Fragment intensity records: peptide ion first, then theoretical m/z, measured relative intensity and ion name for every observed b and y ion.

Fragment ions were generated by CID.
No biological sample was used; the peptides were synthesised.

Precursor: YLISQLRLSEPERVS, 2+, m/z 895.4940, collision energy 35
	277.155  3 <b2>
	361.219  20 <y3>
	390.239  2 <b3>
	402.198  2 <y7^2+>
	477.271  5 <b4>
	490.262  4 <y4>
	494.303  9 <b8^2+>
	537.819  2 <b9^2+>
	587.315  78 <y5>
	593.333  8 <y10^2+>
	602.340  2 <b10^2+>
	605.329  3 <b5>
	657.362  4 <y11^2+>
	715.388  5 <b12^2+>
	716.357  12 <y6>
	718.413  5 <b6>
	757.420  8 <y13^2+>
	793.438  72 <b13^2+>
	803.389  10 <y7>
	842.973  71 <b14^2+>
	874.515  18 <b7>
	916.473  16 <y8>
	987.599  3 <b8>
	1074.631  6 <b9>
	1185.659  5 <y10>
	1203.673  100 <b10>
	1300.726  1 <b11>
	1313.717  1 <y11>
	1400.749  1 <y12>
	1429.769  23 <b12>
	1513.833  1 <y13>

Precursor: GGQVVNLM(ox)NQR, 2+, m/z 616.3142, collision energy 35
	175.119  1 <y1>
	243.109  14 <b3>
	303.178  7 <y2>
	339.174  1 <y5^2+>
	342.177  23 <b4>
	396.195  12 <y6^2+>
	417.220  30 <y3>
	441.246  33 <b5>
	445.729  1 <y7^2+>
	495.263  3 <y8^2+>
	555.289  8 <b6>
	559.293  5 <y9^2+>
	564.256  44 <y4>
	587.803  1 <y10^2+>
	668.373  14 <b7>
	677.340  28 <y5>
	791.383  100 <y6>
	815.408  15 <b8>
	890.451  56 <y7>
	929.451  5 <b9>
	989.520  16 <y8>
	1057.510  6 <b10>
	1117.578  1 <y9>

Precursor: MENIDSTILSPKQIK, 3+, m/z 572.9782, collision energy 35
	260.197  1 <y2>
	261.090  14 <b2>
	307.205  1 <y5^2+>
	350.721  3 <y6^2+>
	375.133  6 <b3>
	388.255  1 <y3>
	407.263  1 <y7^2+>
	463.805  1 <y8^2+>
	488.217  4 <b4>
	514.329  2 <y9^2+>
	516.350  1 <y4>
	557.845  9 <y10^2+>
	603.244  1 <b5>
	613.403  2 <y5>
	615.359  41 <y11^2+>
	665.340  2 <b12^2+>
	671.901  24 <y12^2+>
	690.276  1 <b6>
	700.435  5 <y6>
	728.922  100 <y13^2+>
	729.369  88 <b13^2+>
	785.911  3 <b14^2+>
	791.324  1 <b7>
	793.443  61 <y14^2+>
	813.519  4 <y7>
	904.408  1 <b8>
	926.603  3 <y8>
	1017.492  1 <b9>
	1027.651  1 <y9>
	1104.524  1 <b10>
	1114.683  1 <y10>
	1229.710  1 <y11>
	1329.672  1 <b12>
	1457.730  1 <b13>

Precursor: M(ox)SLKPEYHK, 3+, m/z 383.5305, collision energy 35
	147.113  6 <y1>
	224.121  13 <y3^2+>
	235.075  17 <b2>
	238.631  3 <b4^2+>
	284.172  2 <y2>
	287.157  2 <b5^2+>
	288.642  1 <y4^2+>
	337.169  14 <y5^2+>
	351.678  5 <b6^2+>
	401.216  13 <y6^2+>
	433.210  2 <b7^2+>
	447.235  5 <y3>
	457.758  72 <y7^2+>
	476.254  2 <b4>
	501.274  100 <y8^2+>
	501.739  100 <b8^2+>
	576.278  1 <y4>
	673.330  11 <y5>
	702.349  2 <b6>
	801.425  1 <y6>
	865.412  3 <b7>

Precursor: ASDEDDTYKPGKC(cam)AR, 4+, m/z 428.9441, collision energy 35
	159.076  75 <b2>
	175.119  3 <y1>
	203.597  11 <y3^2+>
	230.123  1 <y6^3+>
	246.156  4 <y2>
	267.644  1 <y4^2+>
	274.103  6 <b3>
	296.155  1 <y5^2+>
	327.176  3 <y8^3+>
	344.682  24 <y6^2+>
	403.146  5 <b4>
	406.187  11 <y3>
	408.729  18 <y7^2+>
	436.530  1 <b12^3+>
	437.543  37 <y11^3+>
	480.558  80 <y12^3+>
	513.207  77 <b9^2+>
	513.552  77 <b14^3+>
	518.173  12 <b5>
	534.282  40 <y4>
	540.785  32 <y9^2+>
	590.244  1 <b11^2+>
	591.303  2 <y5>
	598.298  23 <y10^2+>
	633.200  5 <b6>
	654.291  3 <b12^2+>
	655.812  100 <y11^2+>
	688.356  5 <y6>
	720.333  16 <y12^2+>
	734.247  1 <b7>
	734.306  1 <b13^2+>
	769.825  1 <b14^2+>
	777.846  1 <y13^2+>
	816.451  1 <y7>
	897.311  1 <b8>

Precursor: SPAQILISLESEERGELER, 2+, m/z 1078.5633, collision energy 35
	304.162  2 <y2>
	384.188  18 <b4>
	417.246  40 <y3>
	497.272  13 <b5>
	546.288  11 <y4>
	552.768  4 <y9^2+>
	603.310  78 <y5>
	610.356  29 <b6>
	617.289  9 <y10^2+>
	673.831  5 <y11^2+>
	717.347  18 <y12^2+>
	723.440  24 <b7>
	759.411  61 <y6>
	777.412  9 <b14^2+>
	810.472  11 <b8>
	830.431  25 <y14^2+>
	870.444  31 <b16^2+>
	886.973  22 <y15^2+>
	888.453  53 <y7>
	923.556  25 <b9>
	926.986  15 <b17^2+>
	951.002  48 <y16^2+>
	986.521  100 <y17^2+>
	991.507  14 <b18^2+>
	1017.496  14 <y8>
	1052.599  21 <b10>
	1104.528  51 <y9>
	1139.631  8 <b11>
	1233.571  19 <y10>
	1268.673  16 <b12>
	1346.655  8 <y11>
	1397.716  31 <b13>
	1433.687  27 <y12>
	1546.771  11 <y13>
	1553.817  55 <b14>
	1610.838  8 <b15>
	1659.855  17 <y14>
	1739.881  34 <b16>
	1772.939  2 <y15>
	1852.965  8 <b17>
	1900.997  1 <y16>
	1982.008  71 <b18>

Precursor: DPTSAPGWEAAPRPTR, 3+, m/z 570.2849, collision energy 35
	175.119  1 <y1>
	187.113  1 <y3^2+>
	213.087  2 <b2>
	265.164  1 <y4^2+>
	276.167  1 <y2>
	314.135  4 <b3>
	349.209  1 <y6^2+>
	373.219  1 <y3>
	384.727  3 <y7^2+>
	401.167  2 <b4>
	449.249  1 <y8^2+>
	472.204  9 <b5>
	529.320  1 <y4>
	542.288  2 <y9^2+>
	570.799  1 <y10^2+>
	619.325  100 <y11^2+>
	626.278  1 <b7>
	626.373  1 <y5>
	654.844  27 <y12^2+>
	668.818  1 <b13^2+>
	698.360  33 <y13^2+>
	717.344  1 <b14^2+>
	748.884  15 <y14^2+>
	767.868  1 <b15^2+>
	768.448  1 <y7>
	812.357  1 <b8>
	897.490  1 <y8>
	941.400  1 <b9>
	1012.437  1 <b10>

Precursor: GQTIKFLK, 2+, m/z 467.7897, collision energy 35
	147.113  12 <y1>
	186.087  27 <b2>
	260.197  5 <y2>
	268.184  1 <y4^2+>
	287.135  13 <b3>
	324.726  1 <y5^2+>
	338.195  1 <b6^2+>
	375.250  24 <y6^2+>
	394.737  1 <b7^2+>
	400.219  4 <b4>
	407.265  23 <y3>
	439.279  6 <y7^2+>
	528.314  2 <b5>
	535.360  22 <y4>
	648.444  35 <y5>
	675.382  10 <b6>
	749.492  100 <y6>
	788.466  41 <b7>

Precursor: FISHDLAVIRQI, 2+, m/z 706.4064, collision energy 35
	260.160  2 <y2>
	261.160  3 <b2>
	348.192  5 <b3>
	350.229  1 <y6^2+>
	357.184  1 <b6^2+>
	416.262  36 <y3>
	464.285  1 <y8^2+>
	485.251  6 <b4>
	498.779  1 <b9^2+>
	529.346  43 <y4>
	532.814  38 <y9^2+>
	576.330  100 <y10^2+>
	576.830  100 <b10^2+>
	600.278  36 <b5>
	628.414  42 <y5>
	632.872  7 <y11^2+>
	640.859  53 <b11^2+>
	699.451  38 <y6>
	713.362  7 <b6>
	784.399  21 <b7>
	812.535  60 <y7>
	883.467  32 <b8>
	927.562  62 <y8>
	996.551  24 <b9>
	1064.621  11 <y9>
	1151.653  28 <y10>
	1152.652  22 <b10>
	1264.737  1 <y11>
	1280.711  1 <b11>